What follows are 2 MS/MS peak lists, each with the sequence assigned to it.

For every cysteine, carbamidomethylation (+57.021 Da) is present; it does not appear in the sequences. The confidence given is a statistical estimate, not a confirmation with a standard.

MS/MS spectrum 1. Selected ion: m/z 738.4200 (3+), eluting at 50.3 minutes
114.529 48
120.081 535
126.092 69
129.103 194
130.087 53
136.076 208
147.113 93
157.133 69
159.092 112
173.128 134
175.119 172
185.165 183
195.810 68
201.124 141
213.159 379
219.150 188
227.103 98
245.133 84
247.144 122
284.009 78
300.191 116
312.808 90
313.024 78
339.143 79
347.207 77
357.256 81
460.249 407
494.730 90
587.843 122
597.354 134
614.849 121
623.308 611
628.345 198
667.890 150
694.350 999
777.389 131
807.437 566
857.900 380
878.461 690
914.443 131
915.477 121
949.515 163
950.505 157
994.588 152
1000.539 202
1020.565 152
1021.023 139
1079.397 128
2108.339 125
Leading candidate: LKVLPIIN(deam)EATAAAIAYGLDR - good
Fragment annotation:
175.119  y1+
460.249  y4+
623.308  y5+
694.350  y6+
807.437  y7+
878.461  y8+
949.515  y9+
1020.565  y10+
597.354  b11++
185.165  int(VL-CO)
213.159  int(VL)
136.076  imm(Y)

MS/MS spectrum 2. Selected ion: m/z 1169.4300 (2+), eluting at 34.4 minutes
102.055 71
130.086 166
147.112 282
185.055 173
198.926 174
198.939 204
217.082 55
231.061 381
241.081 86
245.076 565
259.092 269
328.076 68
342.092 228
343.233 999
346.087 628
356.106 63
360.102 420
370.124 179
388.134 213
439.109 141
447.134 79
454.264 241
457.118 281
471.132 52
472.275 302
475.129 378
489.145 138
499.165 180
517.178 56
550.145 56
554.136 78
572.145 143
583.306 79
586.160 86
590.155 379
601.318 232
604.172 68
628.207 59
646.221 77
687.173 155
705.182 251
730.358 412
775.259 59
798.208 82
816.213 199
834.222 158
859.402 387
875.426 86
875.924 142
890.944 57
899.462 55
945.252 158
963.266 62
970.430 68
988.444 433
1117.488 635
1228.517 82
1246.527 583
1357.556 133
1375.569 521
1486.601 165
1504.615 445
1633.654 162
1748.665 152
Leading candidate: DDDEDDEEEEEEEEEEPVK - good
Fragment annotation:
147.112  y1+
343.233  y3+
472.275  y4+
601.318  y5+
730.358  y6+
859.402  y7+
988.444  y8+
1117.488  y9+
1246.527  y10+
1375.569  y11+
1504.615  y12+
1633.654  y13+
231.061  b2+
346.087  b3+
475.129  b4+
590.155  b5+
705.182  b6+
834.222  b7+
963.266  b8+
130.086  y1-NH3+
454.264  y4-H2O+
583.306  y5-H2O+
970.430  y8-H2O+
1228.517  y10-H2O+
1357.556  y11-H2O+
1486.601  y12-H2O+
328.076  b3-H2O+
457.118  b4-H2O+
572.145  b5-H2O+
687.173  b6-H2O+
816.213  b7-H2O+
945.252  b8-H2O+
447.134  a4+
217.082  int(DE-CO)
241.081  int(EE-H2O)
245.076  int(DE)
259.092  int(EE)
342.092  int(DDE-H2O)
360.102  int(DDE)
370.124  int(EEE-H2O)
388.134  int(EEE)
489.145  int(EDDE)
517.178  int(EEEE)
102.055  imm(E)

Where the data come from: The biological source of the sample is Homo sapiens. Fragmentation by HCD.